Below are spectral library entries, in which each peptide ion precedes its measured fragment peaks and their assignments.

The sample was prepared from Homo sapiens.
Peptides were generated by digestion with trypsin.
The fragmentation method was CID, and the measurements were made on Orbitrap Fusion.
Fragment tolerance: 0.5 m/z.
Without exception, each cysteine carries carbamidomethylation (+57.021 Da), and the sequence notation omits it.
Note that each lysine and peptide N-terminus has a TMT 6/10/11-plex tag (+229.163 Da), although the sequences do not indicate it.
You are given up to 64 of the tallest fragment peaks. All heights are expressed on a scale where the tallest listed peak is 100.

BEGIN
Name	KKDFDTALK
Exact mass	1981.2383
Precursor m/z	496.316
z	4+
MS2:
230.2 | 2%
248.2 | 2%
306.2 | 1%
315.3 | 1%
321.6 | 3%
330.1 | 3%
353.4 | 2%
354.1 | 52%
376.3 | 8% "y1"
377.3 | 1% "y1 isotope"
403.2 | 4%
409.1 | 4%
417.4 | 3%
421.7 | 3%
427.7 | 4%
435.5 | 1%
440.6 | 1%
441.4 | 100% "b5 3+"
442.4 | 4%
452.0 | 2%
453.0 | 3%
460.4 | 4%
463.4 | 2%
465.8 | 2%
469.1 | 7%
471.6 | 1%
472.3 | 1%
475.1 | 11% "b6 3+"
483.5 | 3%
485.4 | 4%
487.2 | 4%
489.4 | 9% "y2"
490.3 | 1% "y2 isotope"
492.0 | 2%
527.0 | 2%
528.7 | 3%
530.5 | 3%
536.5 | 4%
542.4 | 3% "y3-H2O"
560.4 | 4% "y3"
572.5 | 7%
579.0 | 6%
582.7 | 3%
583.6 | 2%
584.4 | 3%
585.2 | 4%
603.8 | 12% "b4 2+"
609.7 | 58%
619.6 | 1%
661.6 | 26% "b5 2+ or y4"
698.5 | 1%
701.3 | 2%
702.4 | 1%
711.6 | 1%
712.4 | 1%
733.5 | 1%
747.2 | 2%
747.8 | 2%
804.2 | 2%
923.3 | 4%
924.4 | 3%
END
Probability correct: 99%

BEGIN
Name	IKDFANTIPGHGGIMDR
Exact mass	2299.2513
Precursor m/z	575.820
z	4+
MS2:
175.1 | 2% "y1"
264.2 | 2%
368.2 | 3%
376.3 | 11%
393.5 | 23% "y7 2+"
401.7 | 9%
404.4 | 4%
408.5 | 31% "b3 2+"
411.1 | 11%
417.1 | 14%
421.3 | 3% "y3"
439.5 | 4%
461.6 | 11%
470.5 | 75% "y9 2+"
473.2 | 2%
482.2 | 10% "b4 2+"
489.4 | 4%
496.8 | 2%
517.6 | 15% "b5 2+"
542.5 | 12%
546.3 | 6%
551.9 | 19% "b11 3+"
555.4 | 6%
558.3 | 3%
559.3 | 2%
560.5 | 7%
561.7 | 3%
564.3 | 3%
564.9 | 3%
567.1 | 9%
589.8 | 4%
591.3 | 5% "y5"
592.3 | 2% "y5 isotope"
603.0 | 13%
604.2 | 2%
611.1 | 10%
616.1 | 41%
618.1 | 3%
619.9 | 10%
625.1 | 100% "b7 2+"
627.6 | 4%
636.3 | 3%
648.2 | 19% "y6"
649.3 | 7% "y6 isotope"
650.3 | 2%
658.4 | 2%
659.6 | 9%
667.2 | 3%
667.9 | 4%
672.6 | 28% "a2 or b8-H2O 2+"
681.8 | 69% "b8 2+"
703.4 | 3%
709.6 | 30% "b16 3+"
714.8 | 4%
715.8 | 5%
743.3 | 3% "y14 2+"
744.2 | 2%
758.2 | 6%
759.2 | 9%
765.2 | 3%
785.2 | 3%
842.2 | 3%
939.2 | 38% "y9"
940.6 | 20% "b14 2+"
END
Probability correct: 99%

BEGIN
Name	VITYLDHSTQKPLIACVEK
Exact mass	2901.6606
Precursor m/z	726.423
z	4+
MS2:
376.4 | 30% "y1"
480.5 | 11%
505.4 | 52% "y2"
506.6 | 11%
515.7 | 16%
516.5 | 10%
522.6 | 15%
536.7 | 38%
571.1 | 10%
576.5 | 20%
580.0 | 38% "b8 2+ or y8 2+"
582.5 | 75% "y11 3+ or b11 3+"
589.9 | 24%
604.2 | 37% "y3"
621.4 | 18% "b9-H2O 2+"
624.2 | 33%
643.3 | 14%
646.6 | 17%
651.0 | 12%
652.6 | 63% "b13 3+"
657.2 | 38% "y13 3+"
669.8 | 19%
681.0 | 44%
684.1 | 35%
685.7 | 16%
687.6 | 14%
688.6 | 11%
690.3 | 97% "b14 3+"
691.8 | 22%
694.5 | 25% "b10 2+"
696.2 | 16%
699.9 | 94%
702.4 | 16%
703.5 | 14%
704.9 | 48%
706.3 | 23% "b4"
708.2 | 40%
710.0 | 17%
711.0 | 18%
712.2 | 12%
713.9 | 94% "b15 3+"
715.7 | 14%
717.6 | 73%
737.0 | 21%
758.1 | 45%
761.1 | 22%
764.2 | 38% "y4"
767.2 | 54% "b16 3+"
769.9 | 35%
788.1 | 10%
790.9 | 13%
800.4 | 34%
822.6 | 26% "y10 2+"
835.3 | 34% "y5"
836.6 | 18%
843.3 | 27% "b18 3+"
873.1 | 84% "y11 2+ or b11 2+"
898.5 | 18%
910.4 | 15%
916.5 | 100% "y12 2+"
934.4 | 40% "b6"
935.5 | 19% "b6 isotope"
1070.7 | 10%
1158.3 | 18% "b8 or y8"
END
Probability correct: 99%

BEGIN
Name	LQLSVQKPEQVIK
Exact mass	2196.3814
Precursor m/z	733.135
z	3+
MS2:
230.3 | 16%
343.4 | 12% "b1"
376.4 | 38% "y1"
447.4 | 10%
471.5 | 16% "b2 or y2-H2O"
489.4 | 18% "y2"
584.4 | 9% "b3"
588.5 | 9% "y3"
614.8 | 32%
628.7 | 95% "b7 2+"
631.2 | 7%
650.8 | 25% "y7 2+"
671.4 | 8% "b4"
672.4 | 6%
673.6 | 7%
676.6 | 9%
678.4 | 8%
679.9 | 12%
681.7 | 7%
690.4 | 9%
698.0 | 11%
699.5 | 7% "y4-NH3"
703.3 | 6%
705.6 | 16%
706.8 | 13%
712.5 | 20%
714.3 | 7%
715.3 | 16%
716.4 | 18% "y4"
717.5 | 9% "y4 isotope"
719.0 | 15%
721.6 | 9%
724.6 | 16%
741.8 | 19% "b9 2+"
761.2 | 10%
764.4 | 11% "y9 2+"
770.4 | 9% "b5"
773.6 | 8%
776.2 | 6%
788.4 | 13%
805.6 | 33% "b10 2+"
807.8 | 32% "y10 2+"
815.1 | 7%
832.1 | 7%
841.0 | 8%
852.7 | 9%
855.6 | 31%
864.3 | 22% "y11 2+"
898.3 | 14%
899.6 | 8%
903.3 | 7%
911.8 | 26% "b12 2+"
915.3 | 8%
919.8 | 29%
928.3 | 40% "y12 2+"
942.4 | 45%
943.8 | 38%
985.1 | 33%
1012.0 | 10%
1013.0 | 16%
1020.4 | 65%
1021.5 | 100%
1022.6 | 56%
1090.2 | 8%
END
Probability correct: 99%